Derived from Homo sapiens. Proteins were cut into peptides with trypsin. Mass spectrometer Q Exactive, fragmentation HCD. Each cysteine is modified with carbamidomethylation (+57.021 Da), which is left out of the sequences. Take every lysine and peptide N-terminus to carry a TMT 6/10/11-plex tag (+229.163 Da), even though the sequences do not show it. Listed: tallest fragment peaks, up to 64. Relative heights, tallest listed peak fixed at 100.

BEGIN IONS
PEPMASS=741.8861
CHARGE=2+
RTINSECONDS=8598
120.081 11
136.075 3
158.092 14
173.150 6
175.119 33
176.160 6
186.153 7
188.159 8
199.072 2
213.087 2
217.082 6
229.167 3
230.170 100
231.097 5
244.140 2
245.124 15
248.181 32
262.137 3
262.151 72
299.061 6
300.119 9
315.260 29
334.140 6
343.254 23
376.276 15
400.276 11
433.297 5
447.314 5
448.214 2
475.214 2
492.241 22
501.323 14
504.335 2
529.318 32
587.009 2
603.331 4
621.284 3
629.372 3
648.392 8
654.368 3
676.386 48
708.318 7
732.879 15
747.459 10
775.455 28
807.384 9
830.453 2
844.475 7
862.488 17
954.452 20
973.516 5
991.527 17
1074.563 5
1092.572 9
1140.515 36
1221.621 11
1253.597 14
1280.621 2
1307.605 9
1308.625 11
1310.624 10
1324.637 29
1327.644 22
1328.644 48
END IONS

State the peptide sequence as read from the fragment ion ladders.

The precursor appears at m/z 741.8861 with charge 2+; its neutral mass is 1481.758 Da.

y ladder (C-terminus first), start = water + proton (19.018):
y1 175.119: +156.101 = R
y2 262.151: +87.032 = S
y4 492.241: +230.090 = possibly E + T, or M + V
y5 621.284: +129.043 = E
y6 708.318: +87.034 = S
y7 807.384: +99.066 = V
y8 954.452: +147.068 = F
y? 1140.515: +186.063 = possibly W, or A + D, or E + G
From the final y ion to the full peptide (MH+): 342.25 = L/I with the terminal +229.16

b series, read from the N-terminus, beginning at a proton (1.007):
b1 343.254: +342.247 = L/I with the terminal +229.16
b2 400.276: +57.022 = G
b3 529.318: +129.042 = E
b4 676.386: +147.068 = F
b5 775.455: +99.069 = V
b6 862.488: +87.033 = S
b7 991.527: +129.039 = E
b8 1092.572: +101.045 = T
b9 1221.621: +129.049 = E
Mass difference, last b ion to MH+ minus H2O: 243.13 = possibly R + S

Spectrum assigned to LGEFVSETESR (calc. 1481.756 Da). The ladders do not distinguish L from I.

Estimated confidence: very strong
Interpreted peaks:
120.081  imm(F)
158.092  y1-17
175.119  y1
199.072  int(SE-18)
213.087  int(ET-18)
217.082  int(SE)
230.170  tag ion
231.097  int(ET)
244.140  y2-18
245.124  y2-17
262.151  y2
315.260  a1
334.140  int(GEF)
343.254  b1
400.276  b2
475.214  y4-17
492.241  y4
501.323  a3
529.318  b3
621.284  y5
648.392  a4
676.386  b4
708.318  y6
732.879  prec-18(2+)
747.459  a5
775.455  b5
807.384  y7
844.475  b6-18
862.488  b6
954.452  y8
973.516  b7-18
991.527  b7
1074.563  b8-18
1092.572  b8
1140.515  y10
1221.621  b9